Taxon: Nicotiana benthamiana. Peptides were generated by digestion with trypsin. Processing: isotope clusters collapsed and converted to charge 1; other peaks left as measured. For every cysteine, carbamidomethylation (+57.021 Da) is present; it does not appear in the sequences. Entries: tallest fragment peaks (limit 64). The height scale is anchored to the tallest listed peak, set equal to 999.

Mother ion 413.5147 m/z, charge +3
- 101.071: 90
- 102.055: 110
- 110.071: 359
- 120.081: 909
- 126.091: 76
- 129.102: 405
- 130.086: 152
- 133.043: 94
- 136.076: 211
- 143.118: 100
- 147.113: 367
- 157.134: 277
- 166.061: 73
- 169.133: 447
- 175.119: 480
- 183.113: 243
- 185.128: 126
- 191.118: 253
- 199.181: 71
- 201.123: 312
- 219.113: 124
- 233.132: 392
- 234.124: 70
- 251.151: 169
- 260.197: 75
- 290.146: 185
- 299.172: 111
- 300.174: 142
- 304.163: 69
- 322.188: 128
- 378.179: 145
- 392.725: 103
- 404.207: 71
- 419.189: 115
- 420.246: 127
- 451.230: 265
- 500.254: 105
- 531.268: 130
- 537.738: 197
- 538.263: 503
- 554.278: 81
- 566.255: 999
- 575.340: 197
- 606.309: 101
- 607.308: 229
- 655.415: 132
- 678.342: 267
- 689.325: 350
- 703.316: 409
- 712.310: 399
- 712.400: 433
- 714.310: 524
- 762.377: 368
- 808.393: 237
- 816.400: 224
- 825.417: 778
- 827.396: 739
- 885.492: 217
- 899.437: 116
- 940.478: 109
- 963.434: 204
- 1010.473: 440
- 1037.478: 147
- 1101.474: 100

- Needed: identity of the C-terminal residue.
  R (arginine).

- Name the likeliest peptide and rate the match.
  M[Oxidation]QM[Oxidation]LHDFER [0.99]

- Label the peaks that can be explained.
  101.071 immonium Q | 102.055 immonium E | 110.071 immonium H | 120.081 immonium F | 175.119 y(1) | 304.163 y(2) | 451.230 y(3) | 537.738 y(8)-17^2+ | 566.255 y(4) | 703.316 y(5) | 816.400 y(6) | 899.437 y(7)-64 | 963.434 y(7)

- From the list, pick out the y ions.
  y1, y2, y3, y4, y5, y6 and y7.

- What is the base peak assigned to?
  m/z 566.255 = y(4); the last 4 residues (DFER), charge 1+.

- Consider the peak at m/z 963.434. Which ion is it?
  The ion y(7) gives the peak at m/z 963.434; it corresponds to the last 7 residues (MLHDFER), charge 1+.

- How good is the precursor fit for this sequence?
  Compared with the calculated m/z (413.5146), the error amounts to +0.2 ppm.